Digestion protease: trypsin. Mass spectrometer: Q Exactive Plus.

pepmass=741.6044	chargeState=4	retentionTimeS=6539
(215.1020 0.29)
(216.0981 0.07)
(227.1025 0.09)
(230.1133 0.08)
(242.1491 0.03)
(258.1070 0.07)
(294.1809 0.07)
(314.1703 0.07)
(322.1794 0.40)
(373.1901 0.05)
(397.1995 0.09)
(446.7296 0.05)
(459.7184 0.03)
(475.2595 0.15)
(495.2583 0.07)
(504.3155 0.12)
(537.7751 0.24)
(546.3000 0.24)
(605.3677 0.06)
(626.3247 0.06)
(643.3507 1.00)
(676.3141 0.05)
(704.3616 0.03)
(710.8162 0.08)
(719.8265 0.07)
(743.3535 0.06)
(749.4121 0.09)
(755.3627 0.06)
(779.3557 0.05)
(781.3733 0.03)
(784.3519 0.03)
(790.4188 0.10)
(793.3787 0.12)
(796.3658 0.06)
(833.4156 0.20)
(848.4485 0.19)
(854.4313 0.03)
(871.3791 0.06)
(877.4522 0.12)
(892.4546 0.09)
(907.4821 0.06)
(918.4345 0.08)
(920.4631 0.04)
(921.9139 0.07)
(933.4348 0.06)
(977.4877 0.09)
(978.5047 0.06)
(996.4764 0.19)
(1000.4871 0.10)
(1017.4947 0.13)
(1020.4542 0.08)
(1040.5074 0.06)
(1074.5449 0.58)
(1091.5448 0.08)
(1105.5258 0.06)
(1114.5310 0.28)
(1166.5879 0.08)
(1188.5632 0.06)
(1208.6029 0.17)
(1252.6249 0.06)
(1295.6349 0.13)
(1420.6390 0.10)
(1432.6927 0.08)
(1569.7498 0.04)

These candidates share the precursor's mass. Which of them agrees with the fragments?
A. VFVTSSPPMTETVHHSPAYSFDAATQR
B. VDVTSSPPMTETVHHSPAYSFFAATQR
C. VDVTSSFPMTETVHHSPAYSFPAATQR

VDVTSSFPMTETVHHSPAYSFPAATQR, candidate C. Number of matched b and y ions: 3 for A, 5 for B and 16 for C.

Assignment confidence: 99%
Ion assignments: 215.10 (b2); 230.11 (internal TQ); 314.17 (b3); 322.18 (y6^2); 475.26 (y4); 546.30 (y5); 626.32 (y6-NH3); 643.35 (y6); 743.35 (y20^3); 790.42 (y7); 877.45 (y8); 1000.49 (y18^2); 1040.51 (y9); 1105.53 (y20-H2O^2); 1114.53 (y20^2); 1208.60 (y11); 1295.63 (y12); 1432.69 (y13); 1569.75 (y14)